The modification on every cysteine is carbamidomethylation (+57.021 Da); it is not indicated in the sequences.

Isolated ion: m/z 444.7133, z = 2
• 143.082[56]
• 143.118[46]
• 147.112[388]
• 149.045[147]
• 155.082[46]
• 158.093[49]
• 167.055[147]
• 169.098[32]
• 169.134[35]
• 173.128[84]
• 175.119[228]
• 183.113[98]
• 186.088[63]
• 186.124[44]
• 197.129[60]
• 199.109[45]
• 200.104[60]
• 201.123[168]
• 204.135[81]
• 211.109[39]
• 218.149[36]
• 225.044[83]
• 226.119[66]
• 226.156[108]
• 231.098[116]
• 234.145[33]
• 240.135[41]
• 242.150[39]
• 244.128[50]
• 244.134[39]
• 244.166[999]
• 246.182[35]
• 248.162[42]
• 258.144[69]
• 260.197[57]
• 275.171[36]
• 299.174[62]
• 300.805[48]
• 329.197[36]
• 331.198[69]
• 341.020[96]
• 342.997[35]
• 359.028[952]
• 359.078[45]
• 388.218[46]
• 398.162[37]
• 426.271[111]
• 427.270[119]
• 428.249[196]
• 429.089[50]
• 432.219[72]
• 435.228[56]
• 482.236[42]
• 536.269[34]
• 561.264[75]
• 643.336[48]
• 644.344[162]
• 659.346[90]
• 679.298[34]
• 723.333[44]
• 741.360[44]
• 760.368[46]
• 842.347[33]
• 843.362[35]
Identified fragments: 158.093 (y1-NH3); 175.119 (y1); 200.104 (b3); 432.219 (y4); 561.264 (y5); 760.368 (y7)
Peptide candidates:
1) AGAQEGAER, 90%
Modified residues: none
Chemical formula: C34H57N13O15
Calculated mass: 887.4097 Da
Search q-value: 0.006
Observed mass: 887.412 Da

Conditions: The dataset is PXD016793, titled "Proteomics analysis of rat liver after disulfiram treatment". Sample organism: Rattus norvegicus. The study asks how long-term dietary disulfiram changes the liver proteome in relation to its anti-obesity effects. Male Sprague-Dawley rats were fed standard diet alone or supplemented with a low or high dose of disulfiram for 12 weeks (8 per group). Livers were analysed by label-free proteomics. Sample conditions: strain: Sprague-Dawley; material: liver; treatment: disulfiram; dose: 100 mg/kg body weight; medium: standard diet; time: 12 weeks. Digestion was done with trypsin. Note that the data were acquired on Q Exactive with HCD fragmentation.